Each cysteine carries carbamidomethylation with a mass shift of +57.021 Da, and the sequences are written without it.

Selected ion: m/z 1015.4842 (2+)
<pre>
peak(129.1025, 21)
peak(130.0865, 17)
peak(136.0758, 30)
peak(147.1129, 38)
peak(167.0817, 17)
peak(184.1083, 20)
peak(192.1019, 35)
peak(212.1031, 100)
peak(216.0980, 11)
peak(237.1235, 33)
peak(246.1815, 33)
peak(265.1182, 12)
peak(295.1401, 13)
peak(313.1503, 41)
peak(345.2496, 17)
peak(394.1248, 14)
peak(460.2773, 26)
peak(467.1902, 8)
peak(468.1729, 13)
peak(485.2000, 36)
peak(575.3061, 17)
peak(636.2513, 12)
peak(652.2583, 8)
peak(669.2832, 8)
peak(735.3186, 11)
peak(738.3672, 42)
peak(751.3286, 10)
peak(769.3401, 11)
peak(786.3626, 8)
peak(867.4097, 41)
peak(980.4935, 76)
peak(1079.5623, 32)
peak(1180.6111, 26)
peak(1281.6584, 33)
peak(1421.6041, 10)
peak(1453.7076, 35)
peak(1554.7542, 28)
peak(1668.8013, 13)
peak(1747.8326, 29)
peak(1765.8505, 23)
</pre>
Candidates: {"YTPNTGDTTVLEYDDVVK": "firm"}
Mods: none; Molecular formula: C89H136N20O34; Share of listed intensity explained: 85%; Backbone bonds with an ion: 15 of 17; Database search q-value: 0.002; Precursor neutral mass: 2028.954 Da; Residues the ladder does not order: Y1-T2, G6-D7
Marked peaks: y(1)+ at 147.1129, y(2)+ at 246.1815, y(3)+ at 345.2496, y(4)+ at 460.2773, y(5)+ at 575.3061, y(6)+ at 738.3672, y(7)+ at 867.4097, y(8)+ at 980.4935, y(9)+ at 1079.5623, y(10)+ at 1180.6111, y(11)+ at 1281.6584, y(13)+ at 1453.7076, y(14)+ at 1554.7542, y(15)+ at 1668.8013, y(16)+ at 1765.8505, b(2)+ at 265.1182, y(1)-H2O+ at 129.1025, y(1)-NH3+ at 130.0865, y(16)-H2O+ at 1747.8326, a(2)+ at 237.1235, PN-CO internal at 184.1083, PN internal at 212.1031, NT internal at 216.0980, TPN-H2O internal at 295.1401, TPN internal at 313.1503, YDD internal at 394.1248, PNTGD internal at 485.2000, Y immonium at 136.0758

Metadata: Species in the dataset: Spodoptera frugiperda and Trichoplusia ni. Experimental condition: strain: Sf21; material: cells; extract: tryptic peptides, high pH reversed-phase prefractionated; method: MaxQuant Andromeda peak list, HCD FTMS. The enzyme used for digestion was trypsin. These are deconvoluted peaks, so an ion of higher charge, the precursor included, can appear at its 1+ m/z.